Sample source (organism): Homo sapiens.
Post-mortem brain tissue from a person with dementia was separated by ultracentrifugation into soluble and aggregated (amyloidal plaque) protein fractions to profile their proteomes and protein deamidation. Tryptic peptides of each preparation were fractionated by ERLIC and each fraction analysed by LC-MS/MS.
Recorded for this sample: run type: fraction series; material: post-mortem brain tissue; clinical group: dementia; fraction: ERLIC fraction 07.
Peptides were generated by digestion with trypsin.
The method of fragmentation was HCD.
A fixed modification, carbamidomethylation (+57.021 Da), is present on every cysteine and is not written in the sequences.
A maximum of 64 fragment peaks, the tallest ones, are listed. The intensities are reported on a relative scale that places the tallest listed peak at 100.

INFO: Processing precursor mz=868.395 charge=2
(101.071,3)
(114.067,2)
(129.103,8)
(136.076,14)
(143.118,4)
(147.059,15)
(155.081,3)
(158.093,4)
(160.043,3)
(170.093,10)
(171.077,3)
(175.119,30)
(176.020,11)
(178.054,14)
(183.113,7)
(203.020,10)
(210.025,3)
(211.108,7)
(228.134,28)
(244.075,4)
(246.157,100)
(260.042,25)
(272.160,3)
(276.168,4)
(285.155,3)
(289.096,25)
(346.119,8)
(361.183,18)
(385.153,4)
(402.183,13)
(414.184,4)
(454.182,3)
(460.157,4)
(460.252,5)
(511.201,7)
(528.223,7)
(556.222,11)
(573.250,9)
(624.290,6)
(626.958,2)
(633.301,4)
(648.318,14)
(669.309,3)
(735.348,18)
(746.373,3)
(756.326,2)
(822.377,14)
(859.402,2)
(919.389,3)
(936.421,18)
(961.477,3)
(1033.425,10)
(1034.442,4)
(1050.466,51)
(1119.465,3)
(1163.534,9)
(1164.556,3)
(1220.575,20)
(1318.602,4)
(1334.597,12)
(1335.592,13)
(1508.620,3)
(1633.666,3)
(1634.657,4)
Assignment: (+43.01)-INMNGINNSSGMVDAR, probability 99%
Mods: carbamylation on the N-terminus | Theoretical neutral mass: 1734.7778 Da | Observed mass: 1734.775 Da | Residues whose order the peaks leave open: I1-M3, G11-M12
Fragment annotation: {"129.103": "a1", "158.093": "y1-17", "175.119": "y1", "228.134": "int. IN", "246.157": "y2", "285.155": "int. NGI", "361.183": "y3", "385.153": "b3-17", "402.183": "b3", "460.252": "y4", "556.222": "b5-17", "573.250": "b5", "648.318": "y6", "669.309": "b6-17", "735.348": "y7", "822.377": "y8", "859.402": "precursor-18^2+", "919.389": "y9-17", "936.421": "y9", "1033.425": "y10-17", "1050.466": "y10", "1163.534": "y11", "1220.575": "y12", "1334.597": "y13", "1335.592": "y13 M+1"}